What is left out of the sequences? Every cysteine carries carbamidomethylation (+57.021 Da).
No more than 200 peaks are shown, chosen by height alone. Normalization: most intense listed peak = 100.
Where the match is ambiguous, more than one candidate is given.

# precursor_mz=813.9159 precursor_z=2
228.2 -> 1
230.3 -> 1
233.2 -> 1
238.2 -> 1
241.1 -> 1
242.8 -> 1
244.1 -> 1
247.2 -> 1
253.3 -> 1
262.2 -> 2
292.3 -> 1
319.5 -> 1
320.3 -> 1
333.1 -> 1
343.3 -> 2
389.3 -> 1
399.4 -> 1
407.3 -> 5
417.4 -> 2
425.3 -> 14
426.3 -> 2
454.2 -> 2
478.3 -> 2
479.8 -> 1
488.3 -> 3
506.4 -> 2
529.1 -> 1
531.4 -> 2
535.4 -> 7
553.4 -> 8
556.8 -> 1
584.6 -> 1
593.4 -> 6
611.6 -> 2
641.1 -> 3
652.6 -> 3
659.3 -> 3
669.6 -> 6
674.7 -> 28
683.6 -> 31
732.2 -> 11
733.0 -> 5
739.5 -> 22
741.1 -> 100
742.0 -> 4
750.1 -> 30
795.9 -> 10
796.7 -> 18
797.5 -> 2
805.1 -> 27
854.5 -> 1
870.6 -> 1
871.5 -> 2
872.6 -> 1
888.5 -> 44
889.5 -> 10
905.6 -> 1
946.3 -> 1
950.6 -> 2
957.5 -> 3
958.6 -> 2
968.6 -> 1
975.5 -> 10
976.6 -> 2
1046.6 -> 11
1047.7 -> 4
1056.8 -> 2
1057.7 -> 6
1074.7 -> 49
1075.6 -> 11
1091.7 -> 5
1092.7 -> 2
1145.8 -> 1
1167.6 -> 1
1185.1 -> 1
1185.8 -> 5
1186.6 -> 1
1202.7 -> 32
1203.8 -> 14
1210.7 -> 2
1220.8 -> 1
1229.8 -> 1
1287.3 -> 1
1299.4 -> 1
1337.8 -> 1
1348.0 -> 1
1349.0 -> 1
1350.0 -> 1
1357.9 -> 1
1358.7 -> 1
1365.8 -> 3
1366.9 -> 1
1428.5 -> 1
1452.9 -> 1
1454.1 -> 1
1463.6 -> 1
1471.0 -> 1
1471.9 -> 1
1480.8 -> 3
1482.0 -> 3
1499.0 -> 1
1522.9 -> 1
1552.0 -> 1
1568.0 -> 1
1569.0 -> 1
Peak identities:
ion	m/z
y3	425.3
y4	553.4
y5	652.6
y6	739.5
b5	659.3
b7	888.5
b8	975.5
b8 2+	488.3
b9	1074.7
b10	1202.7
b11	1365.8
b11 2+	683.6
b12	1480.8
b12 2+	741.1
y3-H2O	407.3
y4-H2O	535.4
b7-NH3	871.5
b8-H2O	957.5
b9-NH3	1057.7
a9	1046.6
p-H2O 2+	805.1
y3 isotope	426.3
b7-NH3 isotope	872.6
b7 isotope	889.5
b8 isotope	976.6
b9 isotope	1075.6
b10 isotope	1203.8
b11 isotope	1366.9
b12 isotope	1482.0
Hits: {"RLFNQNDSVKYDK": 0.99}
Mods: none; Calculated monoisotopic mass: 1625.8162 Da; Protein: 5-methyltetrahydropteroyltriglutamate--homocysteine methyltransferase (metE, A6QE38); Location: 356-368; Organism: Staphylococcus aureus; Order not fixed by the main ion series: R1-Q5, N6-D7

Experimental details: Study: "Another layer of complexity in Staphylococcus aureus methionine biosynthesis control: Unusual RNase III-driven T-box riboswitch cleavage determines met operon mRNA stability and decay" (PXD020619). Species sampled: Staphylococcus aureus subsp. aureus str. Newman. Experimental condition: strain: Newman; material: cells; medium: chemically defined medium without methionine; treatment: methionine addition after methionine deprivation; dose: 10 mM methionine. Digestion: trypsin. The fragment scans are low resolution (about ±0.5 m/z).